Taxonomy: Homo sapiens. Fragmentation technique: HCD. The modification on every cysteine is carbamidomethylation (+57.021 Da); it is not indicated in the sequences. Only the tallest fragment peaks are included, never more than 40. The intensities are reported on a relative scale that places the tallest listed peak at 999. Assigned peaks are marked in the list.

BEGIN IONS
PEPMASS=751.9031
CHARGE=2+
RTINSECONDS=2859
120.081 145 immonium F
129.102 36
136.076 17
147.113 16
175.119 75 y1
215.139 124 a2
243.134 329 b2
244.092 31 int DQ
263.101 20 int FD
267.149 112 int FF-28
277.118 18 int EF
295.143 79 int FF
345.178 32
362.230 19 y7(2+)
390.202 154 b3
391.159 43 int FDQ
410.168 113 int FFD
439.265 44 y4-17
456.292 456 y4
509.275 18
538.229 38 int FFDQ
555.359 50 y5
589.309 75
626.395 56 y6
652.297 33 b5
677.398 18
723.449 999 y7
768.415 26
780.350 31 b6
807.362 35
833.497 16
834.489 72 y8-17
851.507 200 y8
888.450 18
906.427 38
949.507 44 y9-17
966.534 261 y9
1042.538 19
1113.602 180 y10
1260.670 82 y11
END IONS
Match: LEFFDQPAVPLAR - very high
Mass error: -0.8 ppm
Matched intensity: 91%
Precursor neutral mass: 1501.792 Da
Order not shown by the fragments: L1-E2, P10-A12